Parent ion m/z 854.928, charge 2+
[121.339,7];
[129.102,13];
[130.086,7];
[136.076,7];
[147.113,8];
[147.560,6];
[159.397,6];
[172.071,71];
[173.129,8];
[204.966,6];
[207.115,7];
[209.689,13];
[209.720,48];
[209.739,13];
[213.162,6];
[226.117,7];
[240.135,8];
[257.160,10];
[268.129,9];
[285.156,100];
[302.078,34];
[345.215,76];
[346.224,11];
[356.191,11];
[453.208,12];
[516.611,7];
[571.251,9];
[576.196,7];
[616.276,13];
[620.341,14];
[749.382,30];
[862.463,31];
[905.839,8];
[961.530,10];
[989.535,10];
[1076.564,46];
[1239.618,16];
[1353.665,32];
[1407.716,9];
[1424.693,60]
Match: NGIANYDVIEFQPTK
Reliability: 99%
Close rivals: -
Formula: C77H117N19O25
Monoisotopic mass: 1707.8468 Da
Explained intensity: 72%
Backbone bonds with an ion: 11 of 14
Precursor neutral mass: 1707.841 Da
Order not fixed by the main ion series: N1-G2, F11-Q12, P13-T14
Annotation:
ion	m/z
y1	147.113
y3	345.215
y5	620.341
y6	749.382
y7	862.463
y8	961.530
y9	1076.564
y10	1239.618
y11	1353.665
y12	1424.693
b2	172.071
b3	285.156
b4	356.191
y1-H2O	129.102
y1-NH3	130.086
b3-NH3	268.129
b5-NH3	453.208
b6-NH3	616.276
a3	257.160
internal QP	226.117
immonium Y	136.076

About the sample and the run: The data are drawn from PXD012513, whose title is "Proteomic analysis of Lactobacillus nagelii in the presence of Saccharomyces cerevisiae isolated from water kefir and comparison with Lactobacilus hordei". The sample: organism: Liquorilactobacillus hordei; strain: TMW 1.1822; material: whole culture cells; treatment: none (single culture); time: 10 hour; medium: water kefir medium. For digestion, trypsin was used. For these measurements the instrument was Q Exactive HF and fragmentation was done by HCD.